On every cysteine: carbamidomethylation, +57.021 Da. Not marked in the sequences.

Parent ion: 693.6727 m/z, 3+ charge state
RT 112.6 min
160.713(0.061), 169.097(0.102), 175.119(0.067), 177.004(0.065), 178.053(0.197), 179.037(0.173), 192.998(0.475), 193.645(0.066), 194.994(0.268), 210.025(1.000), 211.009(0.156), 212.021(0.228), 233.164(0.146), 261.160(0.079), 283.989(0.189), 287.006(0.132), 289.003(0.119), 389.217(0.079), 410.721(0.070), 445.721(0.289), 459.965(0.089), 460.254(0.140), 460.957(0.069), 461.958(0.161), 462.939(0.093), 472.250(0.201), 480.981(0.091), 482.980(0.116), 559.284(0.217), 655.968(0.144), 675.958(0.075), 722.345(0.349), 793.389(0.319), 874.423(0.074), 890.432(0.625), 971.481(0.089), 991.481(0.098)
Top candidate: FLQAVAEDVDTPAYSPAER
Probability: 99%
Mods: none
Monoisotopic mass: 2077.9956 Da
Bonds covered: 11 of 18
Precursor neutral mass: 2077.996 Da
Peaks accounted for: y1 175.119, y4 472.250, y5 559.284, y6 722.345, y7 793.389, y8 890.432, y8++ 445.721, y9 991.481, b2 261.160, b3 389.217, b4 460.254, b8 874.423, a2 233.164

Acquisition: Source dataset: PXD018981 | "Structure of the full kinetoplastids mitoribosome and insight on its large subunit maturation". Organisms in this study: Leishmania tarentolae and Trypanosoma cruzi cruzi. Protease used: trypsin. The instrument was Q Exactive.